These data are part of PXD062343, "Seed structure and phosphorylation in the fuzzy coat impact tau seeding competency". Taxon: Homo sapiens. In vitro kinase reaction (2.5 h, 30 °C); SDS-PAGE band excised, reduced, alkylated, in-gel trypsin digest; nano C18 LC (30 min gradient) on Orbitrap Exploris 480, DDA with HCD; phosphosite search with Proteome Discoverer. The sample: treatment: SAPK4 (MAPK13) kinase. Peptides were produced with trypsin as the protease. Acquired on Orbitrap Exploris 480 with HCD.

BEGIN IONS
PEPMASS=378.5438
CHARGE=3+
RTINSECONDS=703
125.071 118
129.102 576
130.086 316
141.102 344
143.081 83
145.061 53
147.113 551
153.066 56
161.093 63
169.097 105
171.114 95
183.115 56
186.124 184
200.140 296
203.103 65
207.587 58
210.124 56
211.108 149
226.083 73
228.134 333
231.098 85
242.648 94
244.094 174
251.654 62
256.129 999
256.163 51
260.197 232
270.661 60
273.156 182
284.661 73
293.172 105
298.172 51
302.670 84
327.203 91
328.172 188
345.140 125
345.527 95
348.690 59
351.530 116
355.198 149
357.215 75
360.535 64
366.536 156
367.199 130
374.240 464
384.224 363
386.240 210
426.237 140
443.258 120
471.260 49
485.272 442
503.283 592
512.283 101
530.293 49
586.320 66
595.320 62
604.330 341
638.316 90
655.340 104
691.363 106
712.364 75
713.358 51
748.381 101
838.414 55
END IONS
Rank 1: [Carbamidomethyl]-SKIGSTENLK
Probability: 0.60
Alternatives: SK[Carbamidomethyl]IGSTENLK - 0.30
The site of the modification is ambiguous.
Annotation, assuming the first:
ion	m/z
y1	147.113
y2	260.197
y3	374.240
y4	503.283
y5	604.330
y5^2	302.670
y6	691.363
y7	748.381
b1	145.061
b2	273.156
b3	386.240
b4	443.258
b5	530.293
y1-H2O	129.102
y1-NH3	130.086
y3-NH3	357.215
y4-H2O	485.272
y5-H2O	586.320
b2-NH3	256.129
b4-NH3	426.237
b5-H2O	512.283
int. IG	171.114
int. NL-CO	200.140
int. TE-CO	203.103
int. EN-H2O	226.083
int. NL	228.134
int. TE	231.098
int. EN	244.094
int. TEN	345.140